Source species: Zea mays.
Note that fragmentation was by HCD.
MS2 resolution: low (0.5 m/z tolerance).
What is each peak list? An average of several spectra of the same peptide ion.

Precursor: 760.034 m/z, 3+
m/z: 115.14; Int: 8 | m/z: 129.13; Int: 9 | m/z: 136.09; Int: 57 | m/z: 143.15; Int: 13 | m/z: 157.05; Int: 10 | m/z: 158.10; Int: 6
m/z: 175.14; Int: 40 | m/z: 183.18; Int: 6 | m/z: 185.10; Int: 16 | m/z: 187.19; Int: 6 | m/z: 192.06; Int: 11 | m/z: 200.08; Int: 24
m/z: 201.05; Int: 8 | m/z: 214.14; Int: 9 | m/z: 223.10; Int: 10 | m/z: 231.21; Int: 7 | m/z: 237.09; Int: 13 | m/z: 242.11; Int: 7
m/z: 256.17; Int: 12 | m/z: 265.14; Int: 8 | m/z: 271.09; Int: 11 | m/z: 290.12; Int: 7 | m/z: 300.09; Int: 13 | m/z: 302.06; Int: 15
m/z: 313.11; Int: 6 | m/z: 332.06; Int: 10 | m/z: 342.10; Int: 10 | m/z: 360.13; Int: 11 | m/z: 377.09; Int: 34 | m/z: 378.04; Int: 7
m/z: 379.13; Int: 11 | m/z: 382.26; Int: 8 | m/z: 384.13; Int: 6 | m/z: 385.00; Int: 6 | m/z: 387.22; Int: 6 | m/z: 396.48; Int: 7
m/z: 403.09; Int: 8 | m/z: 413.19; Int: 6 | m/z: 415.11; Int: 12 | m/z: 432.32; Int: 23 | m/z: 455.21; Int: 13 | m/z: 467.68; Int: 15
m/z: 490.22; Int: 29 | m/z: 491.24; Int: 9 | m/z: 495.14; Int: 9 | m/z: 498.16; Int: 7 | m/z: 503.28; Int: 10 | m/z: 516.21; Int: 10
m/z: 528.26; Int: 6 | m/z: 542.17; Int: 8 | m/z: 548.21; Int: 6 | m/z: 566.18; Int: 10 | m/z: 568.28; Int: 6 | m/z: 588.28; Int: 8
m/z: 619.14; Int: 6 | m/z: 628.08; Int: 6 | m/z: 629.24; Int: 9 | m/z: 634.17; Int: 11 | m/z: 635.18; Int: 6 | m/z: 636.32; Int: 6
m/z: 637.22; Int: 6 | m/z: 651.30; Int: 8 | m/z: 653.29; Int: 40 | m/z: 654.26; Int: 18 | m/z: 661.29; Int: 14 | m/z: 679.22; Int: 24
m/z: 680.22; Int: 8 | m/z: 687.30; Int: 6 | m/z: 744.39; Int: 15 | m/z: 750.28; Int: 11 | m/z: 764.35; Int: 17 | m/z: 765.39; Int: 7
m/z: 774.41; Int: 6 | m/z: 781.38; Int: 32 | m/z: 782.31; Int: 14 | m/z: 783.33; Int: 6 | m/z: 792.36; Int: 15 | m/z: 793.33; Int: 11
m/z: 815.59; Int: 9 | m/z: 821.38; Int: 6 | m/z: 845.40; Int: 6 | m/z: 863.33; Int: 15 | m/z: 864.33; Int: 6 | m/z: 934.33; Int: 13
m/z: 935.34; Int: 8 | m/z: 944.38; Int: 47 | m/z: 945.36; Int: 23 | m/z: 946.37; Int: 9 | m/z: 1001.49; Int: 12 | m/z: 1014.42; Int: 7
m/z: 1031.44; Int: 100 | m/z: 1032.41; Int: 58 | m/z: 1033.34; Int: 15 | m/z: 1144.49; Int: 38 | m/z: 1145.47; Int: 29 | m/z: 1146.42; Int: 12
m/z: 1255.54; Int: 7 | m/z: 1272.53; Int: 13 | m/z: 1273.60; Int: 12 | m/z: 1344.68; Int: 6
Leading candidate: YTDDALIAAAQ[Deamidated]LSYQYISDR
Est. probability: 0.60
Other contenders: YTDDALIAAAQLSYQ[Deamidated]YISDR [0.40]
Peak identities under the best match:
y1	175.14
y2	290.12
y3	377.09
y4	490.22
y5	653.29
y6	781.38
y7	944.38
y8	1031.44
y8 2+	516.21
y9	1144.49
y11	1344.68
b2	265.14
b4	495.14
b5	566.18
b6	679.22
b7	792.36
b8	863.33
b8 2+	432.32
b9	934.33
b10 2+	503.28
y1-H2O	157.05
y3-NH3	360.13
y5-NH3	636.32
y8-NH3	1014.42
y10-H2O	1255.54
b5-H2O	548.21
b6-H2O	661.29
b7-H2O	774.41
b8-H2O	845.40
a2	237.09
a6	651.30
y6-NH3 or a7	764.35
imm Y	136.09
y3 M+1	378.04
y4 M+1	491.24
y5 M+1	654.26
b6 M+1	680.22
y6 M+1	782.31
b8 M+1	864.33
b9 M+1	935.34
y7 M+1	945.36
y8 M+1	1032.41
y9 M+1	1145.47